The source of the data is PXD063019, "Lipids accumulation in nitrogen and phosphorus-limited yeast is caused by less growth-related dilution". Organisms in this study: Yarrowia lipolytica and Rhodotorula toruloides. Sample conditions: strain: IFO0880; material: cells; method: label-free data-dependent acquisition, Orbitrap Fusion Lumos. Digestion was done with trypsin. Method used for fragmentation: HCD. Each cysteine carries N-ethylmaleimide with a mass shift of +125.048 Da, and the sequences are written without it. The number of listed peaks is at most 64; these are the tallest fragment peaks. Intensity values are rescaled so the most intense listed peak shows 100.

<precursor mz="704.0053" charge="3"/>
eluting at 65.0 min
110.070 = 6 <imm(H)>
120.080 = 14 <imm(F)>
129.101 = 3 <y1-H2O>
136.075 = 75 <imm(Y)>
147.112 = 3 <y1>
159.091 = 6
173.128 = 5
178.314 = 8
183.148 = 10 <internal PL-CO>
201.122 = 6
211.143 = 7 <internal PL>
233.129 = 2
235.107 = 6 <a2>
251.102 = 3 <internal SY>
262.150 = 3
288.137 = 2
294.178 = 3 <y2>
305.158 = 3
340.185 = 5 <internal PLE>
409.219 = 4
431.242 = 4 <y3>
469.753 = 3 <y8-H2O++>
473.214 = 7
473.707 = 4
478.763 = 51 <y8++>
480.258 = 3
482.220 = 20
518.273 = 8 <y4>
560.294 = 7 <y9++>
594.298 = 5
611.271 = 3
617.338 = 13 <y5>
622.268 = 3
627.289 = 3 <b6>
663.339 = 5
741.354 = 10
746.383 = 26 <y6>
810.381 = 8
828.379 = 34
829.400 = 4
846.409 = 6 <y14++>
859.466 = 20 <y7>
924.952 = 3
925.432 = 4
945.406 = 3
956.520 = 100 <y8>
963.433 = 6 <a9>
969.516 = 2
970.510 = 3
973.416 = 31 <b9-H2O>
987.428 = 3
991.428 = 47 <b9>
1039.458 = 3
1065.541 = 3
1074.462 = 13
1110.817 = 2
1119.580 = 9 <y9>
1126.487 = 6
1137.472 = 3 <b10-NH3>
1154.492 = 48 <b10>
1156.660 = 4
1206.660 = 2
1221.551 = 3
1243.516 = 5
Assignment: DFGVHANSYYPLEVSHFK [near certain, 99%]
Elemental formula: C99H136N24O28 | Monoisotopic mass: 2108.9956 Da | Precursor mass error: -0.7 ppm | Explained intensity: 72% | Bonds covered: 11 of 17 | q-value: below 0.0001 | Observed mass: 2108.994 Da | Cleavage: one end was not made by the enzyme